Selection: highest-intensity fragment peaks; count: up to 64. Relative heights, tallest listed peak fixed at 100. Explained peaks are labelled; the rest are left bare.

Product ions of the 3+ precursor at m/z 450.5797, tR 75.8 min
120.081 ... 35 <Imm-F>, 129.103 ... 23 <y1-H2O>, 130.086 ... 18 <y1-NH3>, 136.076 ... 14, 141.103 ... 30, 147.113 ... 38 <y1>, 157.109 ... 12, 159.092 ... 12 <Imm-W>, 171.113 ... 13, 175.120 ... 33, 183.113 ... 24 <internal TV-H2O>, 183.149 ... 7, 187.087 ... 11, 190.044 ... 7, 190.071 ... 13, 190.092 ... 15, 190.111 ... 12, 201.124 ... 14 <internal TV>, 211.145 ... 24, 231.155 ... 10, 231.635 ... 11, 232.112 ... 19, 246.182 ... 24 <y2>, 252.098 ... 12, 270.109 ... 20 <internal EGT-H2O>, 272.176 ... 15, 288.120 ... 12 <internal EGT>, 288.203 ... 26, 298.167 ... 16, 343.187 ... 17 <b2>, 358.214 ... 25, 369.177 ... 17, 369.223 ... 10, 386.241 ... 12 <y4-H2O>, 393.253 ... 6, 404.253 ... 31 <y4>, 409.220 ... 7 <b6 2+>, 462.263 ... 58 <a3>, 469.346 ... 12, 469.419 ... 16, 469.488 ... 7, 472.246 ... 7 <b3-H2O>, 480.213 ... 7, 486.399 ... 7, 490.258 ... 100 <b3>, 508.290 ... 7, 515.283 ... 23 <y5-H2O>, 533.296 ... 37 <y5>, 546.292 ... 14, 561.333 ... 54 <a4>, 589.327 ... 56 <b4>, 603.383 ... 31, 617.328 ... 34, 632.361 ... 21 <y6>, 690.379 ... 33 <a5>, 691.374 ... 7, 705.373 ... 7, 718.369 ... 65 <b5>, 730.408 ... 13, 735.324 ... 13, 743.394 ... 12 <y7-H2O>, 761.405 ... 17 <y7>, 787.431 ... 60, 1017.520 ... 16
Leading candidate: RWFVEVEGTVK
ID confidence: 99%
Modified residues: none
Calculated monoisotopic mass: 1348.7139 Da
Error: +2.5 ppm
Cleavages seen: 8 of 10
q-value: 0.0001
Neutral mass: 1348.717 Da
Residues the ladder does not order: R1-W2, G8-T9

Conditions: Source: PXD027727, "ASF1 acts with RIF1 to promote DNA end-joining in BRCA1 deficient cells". Sample from Homo sapiens. Conditions of this sample: strain: HEK293T; material: cells; genotype: SFB tag knock-in at endogenous RIF1 N-terminus; treatment: bait: SFB-RIF1; extract: soluble fraction, tandem affinity purification. Digest: trypsin. Note that the data were acquired on Q Exactive HF with HCD fragmentation.